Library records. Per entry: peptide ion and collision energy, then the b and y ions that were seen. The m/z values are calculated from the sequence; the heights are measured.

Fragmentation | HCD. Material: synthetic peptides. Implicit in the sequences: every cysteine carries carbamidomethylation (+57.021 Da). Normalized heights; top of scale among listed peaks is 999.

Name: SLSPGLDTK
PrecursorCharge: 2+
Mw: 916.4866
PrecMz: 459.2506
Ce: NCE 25
mzs: [147.113, 201.123, 248.160, 267.150, 288.155, 315.676, 359.193, 363.187, 385.208, 415.735, 442.230, 476.271, 533.293, 555.314, 630.346, 670.341, 717.378, 771.388, 830.462]
intensities: [12, 742, 209, 1, 277, 267, 396, 37, 2, 4, 3, 18, 118, 2, 756, 3, 999, 1, 6]
ann: ["y1", "b2", "y2", "y5^2", "b3", "y6^2", "y7^2", "y3", "b4", "y8^2", "b5", "y4", "y5", "b6", "y6", "b7", "y7", "b8", "y8"]

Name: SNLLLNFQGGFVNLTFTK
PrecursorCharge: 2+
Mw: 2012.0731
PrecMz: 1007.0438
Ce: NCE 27
mzs: [147.113, 202.082, 248.160, 315.166, 395.229, 428.250, 496.277, 541.334, 542.295, 606.325, 609.361, 655.377, 679.859, 723.404, 736.880, 793.422, 802.446, 822.472, 849.964, 930.504, 969.540, 987.526, 1026.562, 1083.583, 1191.616, 1211.642, 1290.684, 1358.710, 1472.753, 1517.811, 1585.837, 1698.921]
intensities: [72, 504, 132, 999, 173, 480, 244, 152, 19, 6, 90, 54, 10, 214, 5, 12, 101, 112, 12, 14, 59, 6, 106, 476, 16, 213, 6, 226, 317, 9, 163, 17]
ann: ["y1", "b2", "y2", "b3", "y3", "b4", "y4", "b5", "y10^2", "y11^2", "y5", "b6", "y12^2", "y6", "y13^2", "y14^2", "b7", "y7", "y15^2", "b8", "y8", "b9", "y9", "y10", "b11", "y11", "b12", "y12", "y13", "b14", "y14", "y15"]

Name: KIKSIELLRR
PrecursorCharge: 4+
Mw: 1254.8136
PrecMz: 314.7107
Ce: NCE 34
mzs: [166.114, 175.119, 186.468, 222.656, 242.186, 267.176, 279.198, 296.187, 331.220, 338.885, 343.719, 350.224, 370.281, 376.580, 400.261, 443.777, 457.313, 507.825, 541.358, 557.388, 686.431, 799.515, 886.547]
intensities: [21, 624, 3, 86, 116, 5, 494, 9, 32, 20, 999, 3, 5, 16, 270, 803, 5, 400, 22, 27, 35, 8, 10]
ann: ["y2^2", "y1", "y4^3", "y3^2", "b2", "y6^3", "y4^2", "y7^3", "y2", "y8^3", "y5^2", "b6^2", "b3", "y9^3", "y6^2", "y7^2", "b4", "y8^2", "b9^2", "y4", "y5", "y6", "y7"]

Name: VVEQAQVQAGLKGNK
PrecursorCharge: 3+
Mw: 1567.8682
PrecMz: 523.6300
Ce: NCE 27
mzs: [131.081, 147.113, 199.144, 261.156, 318.177, 328.187, 344.211, 408.240, 457.775, 521.804, 557.322, 616.378, 621.352, 655.341, 685.873, 687.415, 735.407, 815.473, 914.542, 1042.600, 1113.637]
intensities: [39, 257, 286, 33, 33, 48, 25, 35, 92, 95, 350, 67, 249, 226, 999, 49, 236, 86, 55, 28, 38]
ann: ["y2^2", "y1", "b2", "y2", "y3", "b3", "y7^2", "y8^2", "y9^2", "y10^2", "y11^2", "y6", "y12^2", "b6", "y13^2", "y7", "y14^2", "y8", "y9", "y10", "y11"]

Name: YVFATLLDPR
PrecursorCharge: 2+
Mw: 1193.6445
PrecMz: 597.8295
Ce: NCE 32
mzs: [175.119, 263.139, 272.172, 357.711, 387.199, 410.207, 481.245, 500.283, 582.292, 613.367, 695.376, 714.414, 785.452, 932.520, 1031.588]
intensities: [33, 220, 999, 3, 11, 57, 13, 38, 8, 57, 6, 153, 134, 363, 19]
ann: ["y1", "b2", "y2", "y6^2", "y3", "b3", "b4", "y4", "b5", "y5", "b6", "y6", "y7", "y8", "y9"]